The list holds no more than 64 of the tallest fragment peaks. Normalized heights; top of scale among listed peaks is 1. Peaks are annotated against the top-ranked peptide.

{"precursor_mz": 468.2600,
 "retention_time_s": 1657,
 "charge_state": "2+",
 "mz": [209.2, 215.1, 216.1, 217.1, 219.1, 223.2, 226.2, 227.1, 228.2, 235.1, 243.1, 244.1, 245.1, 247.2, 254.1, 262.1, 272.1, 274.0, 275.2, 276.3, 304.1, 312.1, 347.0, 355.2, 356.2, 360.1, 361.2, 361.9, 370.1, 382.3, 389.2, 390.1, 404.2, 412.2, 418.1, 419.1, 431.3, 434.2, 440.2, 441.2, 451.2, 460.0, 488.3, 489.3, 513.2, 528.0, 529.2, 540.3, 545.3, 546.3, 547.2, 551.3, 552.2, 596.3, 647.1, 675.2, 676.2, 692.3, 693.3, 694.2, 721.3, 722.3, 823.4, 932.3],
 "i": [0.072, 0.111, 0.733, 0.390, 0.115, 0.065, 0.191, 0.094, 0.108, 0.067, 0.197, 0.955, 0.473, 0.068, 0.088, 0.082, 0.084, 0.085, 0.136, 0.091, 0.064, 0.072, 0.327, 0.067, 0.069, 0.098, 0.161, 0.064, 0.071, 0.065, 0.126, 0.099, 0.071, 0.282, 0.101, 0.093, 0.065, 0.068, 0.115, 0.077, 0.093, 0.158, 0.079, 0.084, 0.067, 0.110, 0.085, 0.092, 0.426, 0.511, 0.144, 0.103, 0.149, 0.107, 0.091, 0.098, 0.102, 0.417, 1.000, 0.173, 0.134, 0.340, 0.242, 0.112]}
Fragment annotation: b2 at 244.1; a2 at 216.1; y5 at 545.3; y6 at 692.3; y6 2+ at 347.0; b2-H2O at 226.2; y2 at 275.2; y3 at 389.2; y4 at 488.3
Shortlist:
  GWFGVNKK (99%)
Modifications: none
Formula: C45H66N12O10
Monoisotopic mass: 934.5025 Da
Precursor error: +3.2 ppm
Share of listed intensity explained: 30%
Cleavages seen: 5 of 7
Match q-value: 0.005
Protein's organism: Bacillus subtilis
Measured neutral mass: 934.505 Da
Residues whose order the peaks leave open: G1-W2

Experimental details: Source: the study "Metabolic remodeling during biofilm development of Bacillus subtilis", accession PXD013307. organism=Bacillus subtilis subsp. subtilis NCIB 3610 = ATCC 6051 = DSM 10. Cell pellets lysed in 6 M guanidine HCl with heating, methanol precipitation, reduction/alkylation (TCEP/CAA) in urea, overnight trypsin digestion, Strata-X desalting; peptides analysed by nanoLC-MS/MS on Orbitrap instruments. Sample details: strain: NCIB 3610; material: pellicle biofilm cells; time: 28 h. The peptides come from proteins digested with trypsin. Ion dissociation was performed by HCD. The fragment scans are low resolution (about ±0.5 m/z).